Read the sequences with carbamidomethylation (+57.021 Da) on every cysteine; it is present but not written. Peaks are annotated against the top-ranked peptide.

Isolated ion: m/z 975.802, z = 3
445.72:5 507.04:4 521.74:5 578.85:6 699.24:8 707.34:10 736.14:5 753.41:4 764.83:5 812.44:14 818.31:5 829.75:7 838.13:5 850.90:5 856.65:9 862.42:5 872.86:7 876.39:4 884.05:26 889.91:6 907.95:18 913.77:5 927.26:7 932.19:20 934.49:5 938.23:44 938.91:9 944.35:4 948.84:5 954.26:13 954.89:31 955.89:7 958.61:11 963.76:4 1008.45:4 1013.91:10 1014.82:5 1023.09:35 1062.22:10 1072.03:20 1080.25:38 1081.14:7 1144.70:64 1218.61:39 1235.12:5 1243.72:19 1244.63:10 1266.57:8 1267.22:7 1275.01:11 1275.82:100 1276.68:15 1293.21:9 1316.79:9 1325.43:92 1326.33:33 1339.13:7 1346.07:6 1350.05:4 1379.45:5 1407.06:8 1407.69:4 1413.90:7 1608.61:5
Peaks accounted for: [(521.74, "y9++"), (1413.90, "y12+"), (707.34, "y12++"), (764.83, "y13++"), (907.95, "y16++"), (1080.25, "y19++"), (1144.70, "y20++"), (1275.82, "y22++"), (850.90, "y22+++"), (1325.43, "y23++"), (884.05, "y23+++"), (938.23, "y24+++"), (699.24, "b12++"), (1013.91, "y18-H2O++ or y18-NH3++")]
Rank 1: IYVDM(+15.99)EDTEATLDEELQNARQNLAK - 0.90
Modifications: oxidation on M5
Formula: C122H197N33O48S
Cleavages seen: 9 of 24
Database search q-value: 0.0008
From protein: Uncharacterized protein (Tb10.61.0540, Q387T8)
Species: Trypanosoma brucei
Neutral mass: 2924.384 Da

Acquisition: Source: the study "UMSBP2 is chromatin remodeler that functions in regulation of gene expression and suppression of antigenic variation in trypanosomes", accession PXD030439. The specimen is from Trypanosoma brucei. The peptides result from digestion with trypsin. Fragment spectra were generated by CID and measured on LTQ Orbitrap. Expect fragment mass errors of up to 0.5 m/z.